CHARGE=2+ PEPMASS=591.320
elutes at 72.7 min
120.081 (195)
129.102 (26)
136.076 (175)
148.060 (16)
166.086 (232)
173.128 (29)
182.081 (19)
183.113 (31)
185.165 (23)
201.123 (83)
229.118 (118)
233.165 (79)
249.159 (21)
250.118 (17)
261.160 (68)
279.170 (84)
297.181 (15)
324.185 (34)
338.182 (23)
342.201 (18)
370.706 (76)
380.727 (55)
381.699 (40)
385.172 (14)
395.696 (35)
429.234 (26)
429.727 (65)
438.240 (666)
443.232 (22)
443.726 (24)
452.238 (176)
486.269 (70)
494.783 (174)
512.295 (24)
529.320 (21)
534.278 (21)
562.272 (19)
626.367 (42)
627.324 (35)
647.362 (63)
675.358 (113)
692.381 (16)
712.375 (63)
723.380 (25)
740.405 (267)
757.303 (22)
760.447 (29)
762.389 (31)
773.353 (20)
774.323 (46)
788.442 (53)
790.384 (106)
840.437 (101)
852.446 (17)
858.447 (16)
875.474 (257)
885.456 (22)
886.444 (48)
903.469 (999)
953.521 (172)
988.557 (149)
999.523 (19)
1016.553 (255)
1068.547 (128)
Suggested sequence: LDLQRNYIF
ID confidence: almost certain, 99%
Modified residues: none
Matched intensity: 65%
Backbone bonds with an ion: 8 of 8
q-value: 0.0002
Measured neutral mass: 1180.625 Da
Fragment matches:
  903.469 b7
  740.405 b6
  875.474 a7
  1016.553 b8
  166.086 y1
  120.081 imm(F)
  452.238 b7 2+
  136.076 imm(Y)
  953.521 y7
  988.557 a8
  1068.547 y8
  229.118 b2
  840.437 y6
  279.170 y2
  201.123 a2
  370.706 b6 2+
  261.160 y2-H2O
  712.375 y5
  886.444 b7-NH3
  626.367 b5
  723.380 b6-NH3
  443.726 b7-NH3 2+
  512.295 int. LQRN
  443.232 b7-H2O 2+
  885.456 b7-H2O
  999.523 b8-NH3
  562.272 int. QRNY
  342.201 b3

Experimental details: Sampled organism(s): Homo sapiens. Sample preparation did not include digestion with a protease. Setup: Orbitrap Fusion Lumos, HCD.